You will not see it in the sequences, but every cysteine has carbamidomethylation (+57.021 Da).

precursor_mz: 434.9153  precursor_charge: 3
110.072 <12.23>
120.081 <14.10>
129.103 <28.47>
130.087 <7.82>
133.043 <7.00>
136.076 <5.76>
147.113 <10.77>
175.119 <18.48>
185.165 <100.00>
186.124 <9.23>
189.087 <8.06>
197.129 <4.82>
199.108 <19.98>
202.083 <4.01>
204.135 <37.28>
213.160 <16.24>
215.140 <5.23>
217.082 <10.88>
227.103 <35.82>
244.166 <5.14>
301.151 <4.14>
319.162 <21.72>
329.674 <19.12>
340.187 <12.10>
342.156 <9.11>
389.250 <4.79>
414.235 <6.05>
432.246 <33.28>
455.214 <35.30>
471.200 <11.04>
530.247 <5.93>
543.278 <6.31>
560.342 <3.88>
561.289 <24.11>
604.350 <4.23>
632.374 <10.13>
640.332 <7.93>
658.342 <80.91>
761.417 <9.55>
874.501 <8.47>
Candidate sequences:
  LVSELESEKIR | 99%
Modifications: none | Chemical formula: C56H99N15O20 | Error: +3.8 ppm | Share of listed intensity explained: 24% | Bonds covered: 5 of 10 | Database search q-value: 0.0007 | Protein's organism: Mus musculus | Measured neutral mass: 1301.724 Da | Order not shown by the fragments: L1-V2, S3-E4, S7-I10
Peak labels: a2 185.165; y1 175.119; b2 213.160; y5 632.374; y6 761.417; y7 874.501

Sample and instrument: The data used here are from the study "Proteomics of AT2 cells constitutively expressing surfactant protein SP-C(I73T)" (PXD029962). The origin of the sample is Mus musculus. Recorded for this sample: strain: C57BL/6J; material: isolated lung alveolar type 2 cells; genotype: Sftpc I73T knock-in (I73T/CreERT). Proteins were proteolysed with trypsin. Tandem mass spectra were obtained on Q Exactive HF by means of HCD fragmentation.